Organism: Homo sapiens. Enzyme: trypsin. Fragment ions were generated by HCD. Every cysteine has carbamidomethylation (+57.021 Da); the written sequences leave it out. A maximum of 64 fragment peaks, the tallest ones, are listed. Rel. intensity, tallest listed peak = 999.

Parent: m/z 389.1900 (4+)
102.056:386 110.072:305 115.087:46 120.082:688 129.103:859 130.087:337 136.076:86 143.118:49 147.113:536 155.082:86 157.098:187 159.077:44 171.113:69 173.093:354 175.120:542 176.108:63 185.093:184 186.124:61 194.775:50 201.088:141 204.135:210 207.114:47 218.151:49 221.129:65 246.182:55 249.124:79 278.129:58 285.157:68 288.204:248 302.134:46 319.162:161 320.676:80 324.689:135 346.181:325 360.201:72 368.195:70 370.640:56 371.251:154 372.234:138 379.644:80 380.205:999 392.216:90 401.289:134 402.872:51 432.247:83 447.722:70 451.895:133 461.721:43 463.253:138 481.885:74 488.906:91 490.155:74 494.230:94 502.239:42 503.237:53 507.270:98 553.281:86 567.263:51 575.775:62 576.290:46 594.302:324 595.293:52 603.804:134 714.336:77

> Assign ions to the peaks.
* 147.113 = y1
* 204.135 = y2
* 319.162 = y3
* 432.247 = y4
* 285.157 = y5^2
* 320.676 = y6^2
* 553.281 = y10^2
* 603.804 = y11^2
* 402.872 = y11^3
* 451.895 = y12^3
* 201.088 = b2
* 129.103 = y1-H2O
* 130.087 = y1-NH3
* 186.124 = y2-H2O
* 302.134 = y3-NH3
* 595.293 = y11-NH3^2
* 173.093 = a2
* 102.056 = imm E
* 110.072 = imm H
* 120.082 = imm F

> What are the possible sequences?
AEFTGRHDAHLN(deam)GK
Est. probability: 90%

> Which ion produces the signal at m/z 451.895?
The identity of the m/z 451.895 peak is y12^3: the last 12 residues (FTGRHDAHLNGK), charge 3+.

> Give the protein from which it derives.
Apolipoprotein B-100 (APOB, P04114), residues 3015 to 3028.